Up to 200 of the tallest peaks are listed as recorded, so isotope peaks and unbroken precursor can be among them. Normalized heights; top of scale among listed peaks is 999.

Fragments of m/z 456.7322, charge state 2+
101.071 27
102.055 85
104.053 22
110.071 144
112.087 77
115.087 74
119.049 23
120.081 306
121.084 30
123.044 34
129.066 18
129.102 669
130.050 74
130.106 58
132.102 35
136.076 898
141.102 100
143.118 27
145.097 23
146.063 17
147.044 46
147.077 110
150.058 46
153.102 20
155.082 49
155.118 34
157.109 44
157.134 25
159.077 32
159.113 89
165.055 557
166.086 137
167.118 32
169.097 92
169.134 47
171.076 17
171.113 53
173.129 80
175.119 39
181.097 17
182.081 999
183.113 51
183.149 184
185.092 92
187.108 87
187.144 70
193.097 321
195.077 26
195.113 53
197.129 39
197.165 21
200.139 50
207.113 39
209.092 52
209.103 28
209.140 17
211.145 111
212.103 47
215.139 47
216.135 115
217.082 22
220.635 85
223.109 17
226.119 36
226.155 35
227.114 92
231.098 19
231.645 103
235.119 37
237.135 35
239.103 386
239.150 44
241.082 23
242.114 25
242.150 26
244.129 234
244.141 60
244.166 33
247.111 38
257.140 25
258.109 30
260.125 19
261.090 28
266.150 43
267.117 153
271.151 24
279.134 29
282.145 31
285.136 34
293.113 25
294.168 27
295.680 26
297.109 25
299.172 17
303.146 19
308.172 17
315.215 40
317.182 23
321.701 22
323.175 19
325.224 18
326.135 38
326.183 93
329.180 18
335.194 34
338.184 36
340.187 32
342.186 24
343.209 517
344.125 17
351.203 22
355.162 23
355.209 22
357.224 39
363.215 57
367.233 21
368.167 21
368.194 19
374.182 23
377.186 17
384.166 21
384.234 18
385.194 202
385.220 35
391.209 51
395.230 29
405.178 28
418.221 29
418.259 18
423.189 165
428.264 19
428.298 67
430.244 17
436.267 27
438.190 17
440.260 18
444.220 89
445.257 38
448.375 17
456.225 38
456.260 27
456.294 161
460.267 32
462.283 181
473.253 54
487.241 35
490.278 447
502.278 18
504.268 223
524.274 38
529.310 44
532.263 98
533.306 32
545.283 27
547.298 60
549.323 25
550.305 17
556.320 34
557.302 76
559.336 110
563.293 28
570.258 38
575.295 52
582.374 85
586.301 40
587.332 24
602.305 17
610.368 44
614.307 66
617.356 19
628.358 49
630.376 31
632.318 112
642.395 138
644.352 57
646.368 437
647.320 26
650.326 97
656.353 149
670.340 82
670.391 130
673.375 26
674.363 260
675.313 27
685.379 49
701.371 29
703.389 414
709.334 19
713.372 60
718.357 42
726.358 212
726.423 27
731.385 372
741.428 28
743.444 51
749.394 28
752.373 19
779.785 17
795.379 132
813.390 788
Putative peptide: VSRFPSGY
Confidence: 99%
Chemical formula: C42H61N11O12 | Monoisotopic mass: 911.4501 Da | Error: -0.3 ppm | Matched intensity: 46% | Bond coverage: 7 of 7 | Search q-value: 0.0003 | Protein: Mitochondrial potassium channel ATP-binding subunit (haf-6, Q9BL17) | Protein's organism: Caenorhabditis elegans | Measured neutral mass: 911.450 Da
Peak annotations:
m/z 182.081: y1 +Y
m/z 239.103: y2 +G
m/z 326.135: y3 +S
m/z 423.189: y4 +P
m/z 570.258: y5 +F
m/z 726.358: y6 +R
m/z 813.390: y7 +S
m/z 187.108: b2 +VS
m/z 343.209: b3 +R
m/z 490.278: b4 +F
m/z 587.332: b5 +P
m/z 294.168: b5²⁺
m/z 674.363: b6 +S
m/z 731.385: b7 +G
m/z 405.178: y4-H2O
m/z 709.334: y6-NH3
m/z 795.379: y7-H2O
m/z 169.097: b2-H2O
m/z 326.183: b3-NH3
m/z 473.253: b4-NH3
m/z 656.353: b6-H2O
m/z 713.372: b7-H2O
m/z 159.113: a2
m/z 315.215: a3
m/z 462.283: a4
m/z 559.336: a5
m/z 646.368: a6
m/z 703.389: a7
m/z 185.092: internal-PS
m/z 242.114: internal-PSG
m/z 244.141: internal-SR
m/z 391.209: internal-SRF
m/z 112.087: R-NH3 immonium
m/z 120.081: F immonium
m/z 136.076: Y immonium
m/z 121.084: F immonium 13C

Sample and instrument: The origin of the sample is Caenorhabditis elegans. Experimental condition: strain: syp-4::ha(ie29); gfp::cosa-1(meIs8); genotype: HA-tagged SYP-4, GFP-tagged COSA-1; material: meiotic nuclei from germline; time: young adult (48 hours after L1); medium: peptone-enriched nematode growth medium with E. coli OP50; treatment: bait: anti-HA antibody (SYP-4::HA); extract: anti-HA immunoprecipitation, in-gel digestion. Proteolytic enzyme: chymotrypsin.